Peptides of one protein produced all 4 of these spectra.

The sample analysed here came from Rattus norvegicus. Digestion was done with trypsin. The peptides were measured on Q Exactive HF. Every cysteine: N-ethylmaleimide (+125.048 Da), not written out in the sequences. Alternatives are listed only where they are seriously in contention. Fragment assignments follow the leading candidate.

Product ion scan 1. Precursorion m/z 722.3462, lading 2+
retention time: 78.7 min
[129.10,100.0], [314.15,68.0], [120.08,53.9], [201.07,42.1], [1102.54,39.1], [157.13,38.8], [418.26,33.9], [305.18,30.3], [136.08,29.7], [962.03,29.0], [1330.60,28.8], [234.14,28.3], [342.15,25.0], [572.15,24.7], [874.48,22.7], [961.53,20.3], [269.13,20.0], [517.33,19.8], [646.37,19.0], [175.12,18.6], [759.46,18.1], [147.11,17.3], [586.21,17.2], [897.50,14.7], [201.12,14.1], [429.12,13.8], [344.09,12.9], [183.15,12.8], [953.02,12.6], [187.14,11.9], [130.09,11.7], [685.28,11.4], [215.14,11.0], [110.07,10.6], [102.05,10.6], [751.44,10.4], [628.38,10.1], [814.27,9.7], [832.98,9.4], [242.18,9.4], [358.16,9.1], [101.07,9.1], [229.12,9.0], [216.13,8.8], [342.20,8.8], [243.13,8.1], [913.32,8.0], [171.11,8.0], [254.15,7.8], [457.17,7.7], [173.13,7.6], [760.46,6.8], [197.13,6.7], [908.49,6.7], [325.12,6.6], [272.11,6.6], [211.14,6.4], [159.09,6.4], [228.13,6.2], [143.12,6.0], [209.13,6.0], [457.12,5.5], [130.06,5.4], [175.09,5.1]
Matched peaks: 102.05 immonium E | 129.10 y1-H2O | 130.09 y1-NH3 | 147.11 y1 | 216.13 y2-H2O | 234.14 y2 | 305.18 y3 | 314.15 a2 | 342.15 b2 | 342.20 internal LEV | 358.16 internal DLE | 418.26 y4 | 457.17 internal CDL | 517.33 y5 | 572.15 internal CCD | 586.21 internal CDLE | 646.37 y6 | 759.46 y7 | 874.48 y8 | 1102.54 y9 | 1330.60 y10
ID: ICCDLEVLASK
Assignment confidence: 0.99

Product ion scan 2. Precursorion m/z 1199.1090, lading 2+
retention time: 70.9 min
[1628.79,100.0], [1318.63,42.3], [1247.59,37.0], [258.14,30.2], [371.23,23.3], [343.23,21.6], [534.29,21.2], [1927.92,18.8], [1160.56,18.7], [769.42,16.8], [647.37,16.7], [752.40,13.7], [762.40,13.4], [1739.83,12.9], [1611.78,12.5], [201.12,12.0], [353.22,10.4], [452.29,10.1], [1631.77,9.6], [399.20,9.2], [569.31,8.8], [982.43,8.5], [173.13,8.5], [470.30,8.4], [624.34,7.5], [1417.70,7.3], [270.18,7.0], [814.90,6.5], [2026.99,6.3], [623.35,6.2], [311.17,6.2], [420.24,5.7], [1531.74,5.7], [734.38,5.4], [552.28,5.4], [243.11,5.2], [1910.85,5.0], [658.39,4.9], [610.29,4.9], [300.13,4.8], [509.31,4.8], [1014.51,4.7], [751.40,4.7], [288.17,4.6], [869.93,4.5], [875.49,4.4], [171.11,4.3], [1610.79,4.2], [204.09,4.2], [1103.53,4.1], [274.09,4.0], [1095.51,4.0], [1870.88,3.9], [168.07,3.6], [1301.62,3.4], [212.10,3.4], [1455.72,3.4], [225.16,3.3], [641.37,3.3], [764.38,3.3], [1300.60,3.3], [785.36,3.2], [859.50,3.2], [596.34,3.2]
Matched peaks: 171.11 internal GI | 173.13 a2 | 201.12 b2 | 212.10 internal PN | 243.11 internal NQ | 258.14 b3 | 270.18 internal VGI | 300.13 internal GNQ | 311.17 internal PNV | 343.23 a4 | 353.22 b4-H2O | 371.23 b4 | 399.20 internal VGNQ | 420.24 y4 | 452.29 b5-H2O | 470.30 b5 | 509.31 b6-H2O | 534.29 y5 | 623.35 b7-H2O | 641.37 b7 | 647.37 y6 | 751.40 b8-H2O | 752.40 b8-NH3 | 762.40 y7 | 769.42 b8 | 814.90 y15++ | 869.93 y16-H2O++ | 875.49 y8 | 1103.53 y9 | 1160.56 y10 | 1247.59 y11 | 1301.62 y12-NH3 | 1318.63 y12 | 1417.70 y13 | 1531.74 y14 | 1610.79 y15-H2O | 1611.78 y15-NH3 | 1628.79 y15 | 1739.83 y16-NH3 | 1870.88 y17 | 1927.92 y18 | 2026.99 y19
ID: TVGIVGNQPNVASGCLDINSSVK
Assignment confidence: 0.99

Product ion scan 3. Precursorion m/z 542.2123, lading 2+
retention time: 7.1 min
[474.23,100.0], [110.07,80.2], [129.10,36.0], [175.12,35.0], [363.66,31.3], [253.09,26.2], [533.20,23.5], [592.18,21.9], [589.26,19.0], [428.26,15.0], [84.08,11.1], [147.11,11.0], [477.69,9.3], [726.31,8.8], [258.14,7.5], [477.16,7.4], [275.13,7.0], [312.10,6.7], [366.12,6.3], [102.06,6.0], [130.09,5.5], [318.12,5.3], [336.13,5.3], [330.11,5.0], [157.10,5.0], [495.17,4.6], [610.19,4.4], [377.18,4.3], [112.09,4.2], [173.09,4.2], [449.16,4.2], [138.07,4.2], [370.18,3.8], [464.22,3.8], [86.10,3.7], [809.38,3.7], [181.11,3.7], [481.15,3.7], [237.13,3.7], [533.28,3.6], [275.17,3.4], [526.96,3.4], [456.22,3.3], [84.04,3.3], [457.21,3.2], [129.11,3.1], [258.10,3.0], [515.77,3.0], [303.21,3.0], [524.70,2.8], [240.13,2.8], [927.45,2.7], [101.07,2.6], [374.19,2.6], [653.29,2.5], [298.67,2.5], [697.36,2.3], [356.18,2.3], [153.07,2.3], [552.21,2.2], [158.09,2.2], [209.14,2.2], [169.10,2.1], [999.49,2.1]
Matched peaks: 84.04 immonium E-H2O | 102.06 a1 | 110.07 immonium H | 112.09 immonium R-NH3 | 129.11 immonium R | 158.09 y1-NH3 | 175.12 y1 | 253.09 internal HD | 330.11 a2 | 363.66 y6++ | 366.12 internal CH | 377.18 y3 | 456.22 y4-H2O | 457.21 y4-NH3 | 474.23 y4 | 477.16 b3-H2O | 477.69 y7++ | 481.15 internal CHD | 495.17 b3 | 533.20 parent-H2O++ | 589.26 y5 | 592.18 b4-H2O | 610.19 b4 | 726.31 y6
ID: ECHDPSDR
Assignment confidence: 0.99

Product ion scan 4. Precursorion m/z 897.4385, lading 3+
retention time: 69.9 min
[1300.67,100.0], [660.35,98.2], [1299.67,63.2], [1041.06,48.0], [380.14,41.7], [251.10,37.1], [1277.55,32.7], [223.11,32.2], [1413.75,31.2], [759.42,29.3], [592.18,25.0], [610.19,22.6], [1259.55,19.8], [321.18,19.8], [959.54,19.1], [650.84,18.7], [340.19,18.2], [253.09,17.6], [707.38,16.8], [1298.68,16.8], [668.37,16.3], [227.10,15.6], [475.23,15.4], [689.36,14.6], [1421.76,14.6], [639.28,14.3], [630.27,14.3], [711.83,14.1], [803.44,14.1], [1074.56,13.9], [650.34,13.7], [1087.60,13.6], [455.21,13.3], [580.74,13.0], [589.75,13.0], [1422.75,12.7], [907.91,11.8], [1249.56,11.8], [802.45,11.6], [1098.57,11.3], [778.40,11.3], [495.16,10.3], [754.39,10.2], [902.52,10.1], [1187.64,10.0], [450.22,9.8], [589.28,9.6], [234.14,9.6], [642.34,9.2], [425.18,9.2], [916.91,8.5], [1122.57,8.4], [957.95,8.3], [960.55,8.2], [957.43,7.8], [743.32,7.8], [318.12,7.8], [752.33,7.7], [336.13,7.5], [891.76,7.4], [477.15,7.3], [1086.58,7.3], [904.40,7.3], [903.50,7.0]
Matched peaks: 227.10 internal PE | 234.14 y2 | 253.09 internal HD | 321.18 y3 | 340.19 internal PEL | 450.22 y4 | 455.21 internal PELD | 477.15 b3-H2O | 495.16 b3 | 580.74 b9-H2O++ | 589.75 b9++ | 592.18 b4-H2O | 610.19 b4 | 630.27 b10-H2O++ | 639.28 b10++ | 642.34 y6-H2O | 650.34 y12-NH3++ | 650.84 y12-NH3++ iso1 | 660.35 y6 | 668.37 internal PSDRLV | 707.38 y13++ | 743.32 b12-H2O++ | 752.33 b12++ | 759.42 y7 | 778.40 y21+++ | 891.76 parent-NH3+++ | 907.91 b15-H2O++ | 916.91 b15++ | 957.43 b16-H2O++ | 959.54 y9 | 1041.06 y19++ | 1074.56 y10 | 1098.57 y20++ | 1187.64 y11 | 1249.56 a10 | 1259.55 b10-H2O | 1277.55 b10 | 1298.68 y12-H2O | 1299.67 y12-NH3 | 1300.67 y12-NH3 iso1 | 1413.75 y13
ID: ECHDPSDRLVPELDTVVPLESSK
Assignment confidence: 0.99

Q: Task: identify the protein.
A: Propionyl-CoA carboxylase beta chain, mitochondrial (Pccb, P07633).

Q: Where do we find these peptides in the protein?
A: ECHDPSDR (292-299), ECHDPSDRLVPELDTVVPLESSK (292-314), TVGIVGNQPNVASGCLDINSSVK (353-375), ICCDLEVLASK (517-527).

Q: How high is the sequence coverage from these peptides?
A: The peptides cover 57 of the 541 residues, i.e. 11%.